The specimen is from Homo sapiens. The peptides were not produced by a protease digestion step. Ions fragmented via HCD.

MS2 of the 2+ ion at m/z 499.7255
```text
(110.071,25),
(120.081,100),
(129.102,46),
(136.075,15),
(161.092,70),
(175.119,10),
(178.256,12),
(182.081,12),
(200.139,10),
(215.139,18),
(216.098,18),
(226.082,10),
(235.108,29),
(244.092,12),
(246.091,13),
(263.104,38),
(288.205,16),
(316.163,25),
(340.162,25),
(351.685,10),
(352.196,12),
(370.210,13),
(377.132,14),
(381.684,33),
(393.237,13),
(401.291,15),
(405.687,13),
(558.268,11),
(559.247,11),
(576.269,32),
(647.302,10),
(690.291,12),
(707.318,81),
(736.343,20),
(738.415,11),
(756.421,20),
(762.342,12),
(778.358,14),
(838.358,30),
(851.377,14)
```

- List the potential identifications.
  - FDAKNMMAA (very strong, 99%)

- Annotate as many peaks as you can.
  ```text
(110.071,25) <none>,
(120.081,100) <imm F>,
(129.102,46) <none>,
(136.075,15) <none>,
(161.092,70) <y2>,
(175.119,10) <none>,
(178.256,12) <none>,
(182.081,12) <none>,
(200.139,10) <int. AK>,
(215.139,18) <none>,
(216.098,18) <none>,
(226.082,10) <none>,
(235.108,29) <a2>,
(244.092,12) <none>,
(246.091,13) <int. NM>,
(263.104,38) <b2>,
(288.205,16) <none>,
(316.163,25) <none>,
(340.162,25) <none>,
(351.685,10) <none>,
(352.196,12) <none>,
(370.210,13) <none>,
(377.132,14) <int. NMM>,
(381.684,33) <none>,
(393.237,13) <none>,
(401.291,15) <none>,
(405.687,13) <none>,
(558.268,11) <b5-H2O>,
(559.247,11) <b5-NH3>,
(576.269,32) <b5>,
(647.302,10) <none>,
(690.291,12) <b6-NH3>,
(707.318,81) <b6>,
(736.343,20) <y7>,
(738.415,11) <none>,
(756.421,20) <none>,
(762.342,12) <none>,
(778.358,14) <none>,
(838.358,30) <b7>,
(851.377,14) <y8>
```

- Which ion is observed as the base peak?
  The peak at m/z 120.081 is the ion imm F, which here means the immonium ion of phenylalanine.

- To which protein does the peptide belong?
  Tubulin beta-3 chain (TUBB3, Q13509), residues 294 to 302 (not unique: other genes encoding it, 5).

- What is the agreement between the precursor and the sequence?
  The calculated m/z equals 499.7253; accordingly, the error equals +0.3 ppm.